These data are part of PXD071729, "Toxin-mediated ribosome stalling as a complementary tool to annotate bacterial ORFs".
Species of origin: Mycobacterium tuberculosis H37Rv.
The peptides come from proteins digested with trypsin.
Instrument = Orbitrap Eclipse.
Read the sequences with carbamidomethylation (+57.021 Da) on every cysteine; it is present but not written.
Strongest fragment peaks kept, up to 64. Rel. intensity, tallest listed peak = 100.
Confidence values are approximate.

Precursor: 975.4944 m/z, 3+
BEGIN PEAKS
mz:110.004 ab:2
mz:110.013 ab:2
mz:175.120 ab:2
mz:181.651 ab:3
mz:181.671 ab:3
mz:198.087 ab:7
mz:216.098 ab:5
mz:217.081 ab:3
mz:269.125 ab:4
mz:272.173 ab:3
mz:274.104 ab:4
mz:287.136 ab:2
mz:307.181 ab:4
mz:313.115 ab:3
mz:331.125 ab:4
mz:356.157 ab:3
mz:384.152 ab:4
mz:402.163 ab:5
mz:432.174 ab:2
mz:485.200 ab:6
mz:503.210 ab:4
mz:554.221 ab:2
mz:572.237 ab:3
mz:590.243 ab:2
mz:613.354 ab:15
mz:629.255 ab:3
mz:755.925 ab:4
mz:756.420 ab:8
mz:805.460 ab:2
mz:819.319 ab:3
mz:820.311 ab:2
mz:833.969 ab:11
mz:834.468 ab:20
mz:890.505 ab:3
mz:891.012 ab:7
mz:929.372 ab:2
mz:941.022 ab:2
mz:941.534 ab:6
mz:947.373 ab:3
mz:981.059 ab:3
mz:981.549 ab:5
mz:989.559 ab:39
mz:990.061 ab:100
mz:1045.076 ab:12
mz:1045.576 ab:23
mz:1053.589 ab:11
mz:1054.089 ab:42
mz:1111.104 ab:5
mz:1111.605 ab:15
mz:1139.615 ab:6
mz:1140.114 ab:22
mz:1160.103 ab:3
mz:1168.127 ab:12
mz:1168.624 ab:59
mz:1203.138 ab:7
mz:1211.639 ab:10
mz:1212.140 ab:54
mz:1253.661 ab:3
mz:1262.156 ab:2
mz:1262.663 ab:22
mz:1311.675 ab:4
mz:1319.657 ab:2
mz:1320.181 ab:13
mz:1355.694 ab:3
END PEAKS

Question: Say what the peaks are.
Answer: 175.120: y1; 272.173: y2; 613.354: y5; 307.181: y5++; 755.925: y14++; 805.460: y15++; 833.969: y16++; 890.505: y17++; 989.559: y19++; 1053.589: y20++; 1111.104: y21++; 1139.615: y22++; 1168.127: y23++; 1211.639: y24++; 1262.156: y25++; 216.098: b3; 287.136: b4; 402.163: b5; 503.210: b6; 590.243: b7; 819.319: b10; 947.373: b11; 1045.076: y20-NH3++; 1203.138: y24-NH3++; 1253.661: y25-NH3++; 198.087: b3-H2O; 269.125: b4-H2O; 384.152: b5-H2O; 485.200: b6-H2O; 572.237: b7-H2O; 629.255: b8-H2O; 274.104: internal SAD; 331.125: internal GSAD; 834.468: y16++ M+1; 1045.576: y20-NH3++ M+1

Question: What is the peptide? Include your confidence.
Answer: AGSADTSGGDQPTLGVASLEVAVLDANRPR
Estimated confidence: 99%